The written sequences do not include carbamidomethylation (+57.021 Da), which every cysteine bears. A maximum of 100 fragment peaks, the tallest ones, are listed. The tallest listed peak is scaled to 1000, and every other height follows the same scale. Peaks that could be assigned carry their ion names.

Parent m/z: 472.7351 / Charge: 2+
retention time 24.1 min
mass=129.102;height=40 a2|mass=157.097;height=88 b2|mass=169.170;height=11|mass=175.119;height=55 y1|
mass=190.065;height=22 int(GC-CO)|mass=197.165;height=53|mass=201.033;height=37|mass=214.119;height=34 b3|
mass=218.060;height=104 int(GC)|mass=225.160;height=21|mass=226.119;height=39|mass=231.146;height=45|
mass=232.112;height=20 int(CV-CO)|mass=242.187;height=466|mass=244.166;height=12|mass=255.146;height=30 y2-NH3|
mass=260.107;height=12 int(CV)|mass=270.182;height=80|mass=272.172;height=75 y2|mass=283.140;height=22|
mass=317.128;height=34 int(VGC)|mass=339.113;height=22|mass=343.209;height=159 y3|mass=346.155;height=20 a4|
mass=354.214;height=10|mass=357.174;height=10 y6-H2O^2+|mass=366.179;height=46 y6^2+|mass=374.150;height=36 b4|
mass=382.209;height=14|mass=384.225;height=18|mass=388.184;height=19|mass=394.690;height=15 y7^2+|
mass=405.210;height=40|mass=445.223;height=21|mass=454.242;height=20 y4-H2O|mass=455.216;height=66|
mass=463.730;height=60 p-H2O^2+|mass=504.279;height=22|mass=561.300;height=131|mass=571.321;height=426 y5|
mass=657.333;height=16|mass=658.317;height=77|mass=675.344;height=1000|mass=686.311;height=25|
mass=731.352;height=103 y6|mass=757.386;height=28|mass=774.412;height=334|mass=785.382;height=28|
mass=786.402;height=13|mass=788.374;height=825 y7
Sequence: GVGCVEAPR
How sure: very high, 99%
Lower-ranked matches: n/a
Modifications: only the fixed ones
Elemental formula: C38H65N13O13S
Precursor mass error: +1.2 ppm
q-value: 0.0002
Protein match: Hydrogenase, group 3, VhuA subunit (cbdbA597, A0A916KM26)
Protein positions: 374-382
Species: Dehalococcoides mccartyi
Neutral mass: 943.456 Da

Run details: The origin of the sample is Dehalococcoides mccartyi CBDB1. The proteins had been digested by trypsin.